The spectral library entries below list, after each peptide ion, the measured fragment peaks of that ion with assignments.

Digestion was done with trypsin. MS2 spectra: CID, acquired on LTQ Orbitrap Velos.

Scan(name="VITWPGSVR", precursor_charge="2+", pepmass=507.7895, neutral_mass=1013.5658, moz=[175.119, 185.164, 213.159, 224.103, 270.124, 288.134, 313.187, 314.207, 361.216, 387.202, 392.708, 401.713, 418.239, 449.250, 454.281, 455.291, 456.236, 456.740, 458.256, 472.291, 482.276, 497.282, 498.266, 498.784, 515.293, 597.338, 701.372, 802.420, 805.416], RelativeIntensity=[1, 29, 25, 1, 2, 7, 1, 15, 1, 2, 15, 32, 3, 4, 4, 2, 5, 5, 2, 9, 47, 1, 2, 65, 52, 1, 18, 100, 1], assignment=["y1", "a2", "b2", "", "int TW-H2O", "int TW", "", "b3", "y3", "", "y7-H2O++", "y7++", "y4", "y8-H2O++", "", "", "", "", "y8++", "", "b4-H2O", "y5-H2O", "y5-NH3", "prec-H2O++", "y5", "b5", "y6", "y7", ""])
Match probability: 99%

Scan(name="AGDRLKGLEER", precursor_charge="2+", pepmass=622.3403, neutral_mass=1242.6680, moz=[286.153, 287.133, 299.171, 304.161, 327.166, 345.181, 400.194, 418.206, 433.207, 438.740, 447.742, 454.239, 464.226, 465.274, 467.261, 479.271, 482.235, 488.271, 489.763, 490.269, 491.263, 491.802, 492.285, 500.799, 504.284, 507.783, 513.277, 514.750, 522.794, 535.272, 537.796, 540.794, 546.290, 547.803, 549.313, 549.799, 553.325, 557.296, 557.632, 558.313, 567.295, 574.314, 578.316, 582.316, 583.323, 587.308, 590.348, 591.343, 592.327, 593.647, 593.983, 595.827, 596.311, 596.820, 599.833, 600.836, 601.333, 601.818, 602.957, 603.310, 604.330, 604.830, 605.321, 606.310, 606.834, 607.280, 610.823, 612.303, 613.336, 641.373, 647.351, 697.434, 703.406, 731.403, 757.419, 760.430, 811.473, 818.433, 826.482, 835.450, 836.442, 844.489, 894.478, 896.499, 916.509, 922.512, 923.505, 924.497, 940.520, 946.492, 947.480, 949.494, 982.490, 1014.555, 1051.552, 1052.550, 1064.543, 1069.564, 1087.584, 1088.572], RelativeIntensity=[3, 3, 2, 85, 2, 2, 10, 2, 2, 4, 15, 6, 6, 2, 2, 3, 33, 4, 2, 3, 2, 2, 6, 89, 3, 6, 4, 2, 9, 72, 6, 2, 3, 7, 3, 5, 3, 5, 4, 5, 2, 2, 2, 2, 8, 3, 2, 12, 27, 8, 2, 2, 5, 4, 2, 2, 4, 10, 2, 34, 20, 23, 33, 10, 2, 9, 45, 12, 100, 16, 2, 4, 2, 6, 50, 6, 4, 2, 2, 3, 2, 15, 13, 2, 2, 12, 12, 4, 81, 6, 2, 2, 2, 5, 4, 6, 5, 33, 5, 2], assignment=["y2-H2O", "y2-NH3", "", "y2", "", "", "b4", "", "y3", "", "", "", "", "", "", "", "", "", "", "", "", "", "y8-NH3++", "y8++", "", "", "b5", "", "", "", "", "", "y4", "", "", "y9-NH3++", "", "", "", "y9++", "", "", "", "", "", "", "", "", "", "", "", "", "", "", "", "", "", "", "", "y5", "", "", "", "", "", "", "", "", "prec-H2O++", "b6", "", "", "", "y6", "", "", "b8", "", "y7-H2O", "", "", "y7", "", "", "", "b9-H2O", "", "", "b9", "", "", "", "", "", "b10-H2O", "", "", "b10", "", ""])
Match probability: 99%

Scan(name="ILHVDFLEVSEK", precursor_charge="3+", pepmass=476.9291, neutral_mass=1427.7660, moz=[147.113, 183.113, 199.180, 211.108, 227.175, 231.632, 233.164, 243.134, 249.160, 258.146, 261.159, 269.137, 276.155, 278.142, 287.148, 289.668, 296.153, 298.139, 343.691, 349.205, 352.695, 363.185, 363.704, 385.255, 392.250, 396.741, 405.747, 410.739, 419.745, 426.230, 427.725, 461.262, 461.757, 462.256, 464.922, 465.250, 465.785, 484.265, 498.340, 519.803, 524.794, 533.801, 573.288, 576.824, 577.322, 578.329, 580.307, 586.321, 591.298, 601.807, 612.317, 632.831, 641.838, 642.340, 658.344, 684.420, 704.383, 707.377, 724.400, 725.397, 727.380, 735.425, 748.459, 753.431, 836.427, 838.482, 854.441, 967.524], RelativeIntensity=[2, 2, 4, 1, 4, 5, 3, 1, 1, 1, 2, 2, 3, 3, 11, 4, 8, 2, 1, 7, 13, 25, 3, 1, 2, 4, 57, 7, 69, 4, 2, 2, 5, 62, 4, 4, 5, 2, 1, 3, 1, 16, 7, 5, 6, 7, 1, 2, 100, 2, 2, 1, 1, 1, 2, 2, 5, 4, 1, 40, 11, 2, 1, 1, 1, 16, 6, 7], assignment=["y1", "", "a2", "", "b2", "y4++", "int FL-CO", "int LE", "", "y2-H2O", "int FL", "", "y2", "", "y5-H2O++", "b5++", "y5++", "", "y6-H2O++", "", "y6++", "y3", "", "", "", "", "", "b7-H2O++", "b7++", "y7++", "", "", "", "y4", "", "", "", "b8++", "", "", "b9-H2O++", "b9++", "y5-H2O", "", "", "b5", "", "", "y5", "y10++", "", "b11-H2O++", "b11++", "b11++ isotope", "y11++", "", "y6", "", "", "b6", "", "", "", "", "", "b7", "", "b8"])
Match probability: 99%

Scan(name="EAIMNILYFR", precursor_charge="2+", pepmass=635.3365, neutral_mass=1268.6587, moz=[227.176, 268.164, 296.161, 314.172, 322.187, 340.260, 351.203, 359.175, 385.258, 393.226, 427.199, 444.282, 445.212, 467.225, 468.321, 478.755, 484.257, 485.251, 498.337, 513.762, 521.321, 528.797, 533.791, 535.297, 537.316, 538.308, 541.245, 542.235, 550.804, 559.254, 573.803, 574.318, 577.324, 580.306, 581.399, 585.853, 595.842, 597.050, 597.304, 598.334, 612.001, 612.335, 612.664, 615.333, 617.327, 617.419, 617.818, 618.323, 622.072, 623.815, 624.313, 624.829, 654.327, 672.336, 687.406, 693.398, 694.483, 710.365, 711.424, 727.453, 734.358, 746.899, 750.379, 759.445, 761.394, 762.379, 764.383, 764.875, 767.412, 768.405, 778.375, 779.090, 779.430, 779.753, 781.385, 785.423, 800.400, 800.495, 810.929, 825.462, 840.444, 843.465, 860.464, 866.449, 882.481, 895.977, 928.546, 930.472, 932.461, 948.485, 956.503, 967.499, 1008.604, 1041.635, 1056.593, 1066.565, 1069.588, 1077.544, 1078.534, 1121.705], RelativeIntensity=[5, 4, 7, 6, 53, 4, 5, 4, 4, 6, 8, 5, 6, 6, 5, 7, 5, 100, 3, 3, 14, 6, 18, 12, 3, 4, 14, 4, 6, 3, 4, 11, 6, 7, 11, 4, 3, 7, 8, 73, 3, 7, 3, 5, 4, 3, 9, 9, 4, 6, 6, 5, 57, 11, 13, 4, 7, 7, 22, 3, 4, 8, 3, 3, 10, 4, 3, 3, 37, 22, 3, 10, 10, 6, 3, 24, 4, 7, 15, 31, 3, 4, 29, 5, 3, 5, 9, 25, 4, 9, 25, 6, 5, 9, 9, 4, 9, 6, 4, 7], assignment=["int IL", "", "b3-H2O", "b3", "y2", "", "", "int IMN", "", "", "b4-H2O", "", "b4", "", "", "y7++", "", "y3", "", "", "", "", "", "y8++", "", "", "b5-H2O", "", "", "b5", "", "", "", "", "", "", "", "", "", "y4", "", "", "", "", "", "", "", "", "", "", "", "", "b6-H2O", "b6", "", "", "", "", "y5", "", "", "", "", "", "", "", "", "", "b7-H2O", "", "", "", "", "", "", "b7", "", "", "", "y6", "", "", "", "", "", "", "", "b8-H2O", "", "b8", "y7", "", "", "", "", "", "y8", "b9-H2O", "b9-NH3", ""])
Match probability: 99%